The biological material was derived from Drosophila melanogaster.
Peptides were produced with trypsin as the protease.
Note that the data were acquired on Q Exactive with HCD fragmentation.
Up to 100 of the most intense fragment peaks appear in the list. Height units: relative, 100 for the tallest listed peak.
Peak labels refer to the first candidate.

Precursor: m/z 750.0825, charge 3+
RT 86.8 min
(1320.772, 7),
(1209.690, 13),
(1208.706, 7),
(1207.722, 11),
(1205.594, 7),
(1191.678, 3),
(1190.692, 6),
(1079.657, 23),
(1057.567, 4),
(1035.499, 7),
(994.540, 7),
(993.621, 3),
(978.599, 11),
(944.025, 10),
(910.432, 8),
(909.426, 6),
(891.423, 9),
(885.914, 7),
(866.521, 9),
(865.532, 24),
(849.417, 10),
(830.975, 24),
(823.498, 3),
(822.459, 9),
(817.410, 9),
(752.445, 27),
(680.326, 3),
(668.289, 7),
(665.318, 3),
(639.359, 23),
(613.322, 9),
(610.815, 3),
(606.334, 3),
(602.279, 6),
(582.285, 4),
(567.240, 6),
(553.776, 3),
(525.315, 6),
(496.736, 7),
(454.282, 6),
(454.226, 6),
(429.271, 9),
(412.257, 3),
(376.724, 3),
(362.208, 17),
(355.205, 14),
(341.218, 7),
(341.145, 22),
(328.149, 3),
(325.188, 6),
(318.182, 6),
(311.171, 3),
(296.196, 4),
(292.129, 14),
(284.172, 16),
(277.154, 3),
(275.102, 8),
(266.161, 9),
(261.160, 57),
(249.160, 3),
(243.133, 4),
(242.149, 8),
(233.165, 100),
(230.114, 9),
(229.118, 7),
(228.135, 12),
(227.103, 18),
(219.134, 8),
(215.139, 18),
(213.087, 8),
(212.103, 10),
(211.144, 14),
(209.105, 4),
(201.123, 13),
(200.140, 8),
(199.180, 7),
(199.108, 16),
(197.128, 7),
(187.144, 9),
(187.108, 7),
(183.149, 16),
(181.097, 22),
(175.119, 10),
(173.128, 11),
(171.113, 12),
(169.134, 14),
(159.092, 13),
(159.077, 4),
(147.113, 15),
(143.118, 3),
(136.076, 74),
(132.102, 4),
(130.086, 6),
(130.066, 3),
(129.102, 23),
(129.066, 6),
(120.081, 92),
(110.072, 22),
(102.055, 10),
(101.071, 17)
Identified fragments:
y1 +K: 147.113
y2 +H: 284.172
y3 +A: 355.205
y4 +V: 454.282
y5 +A: 525.315
y6 +N: 639.359
y7 +I: 752.445
y7++: 376.724
y8 +I: 865.532
y9 +L: 978.599
y10 +T: 1079.657
y11 +Q: 1207.722
y15++: 830.975
y17++ +PE: 944.025
y18++ +T: 994.540
b2 +FI: 261.160
b3 +T: 362.208
y1-H2O: 129.102
y1-NH3: 130.086
y2-H2O: 266.161
y11-NH3: 1190.692
y15-NH3++: 822.459
b8-H2O: 910.432
a2: 233.165
AV-CO internal: 143.118
AV internal: 171.113
TP-H2O internal: 181.097
IT-CO internal: 187.144
IT-H2O internal: 197.128
TP internal: 199.108
IN-CO internal: 200.140
AH internal: 209.105
QT-H2O internal: 212.103
PD internal: 213.087
IT internal: 215.139
PE internal: 227.103
IN internal: 228.135
QT internal: 230.114
QL internal: 242.149
TPE internal: 328.149
PDQ internal: 341.145
IIN internal: 341.218
IINA internal: 412.257
PEPDQ internal: 567.240
PDQLQ internal: 582.285
PEPDQL internal: 680.326
Q immonium: 101.071
E immonium: 102.055
H immonium: 110.072
F immonium: 120.081
Proposed sequence: FITPEPDQLQTLIINAVAHK - secure
Mods: none; Bond coverage: 14 of 19; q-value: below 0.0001; Precursor neutral mass: 2247.226 Da; Residues whose order the peaks leave open: F1-I2, P4-E5, P6-L9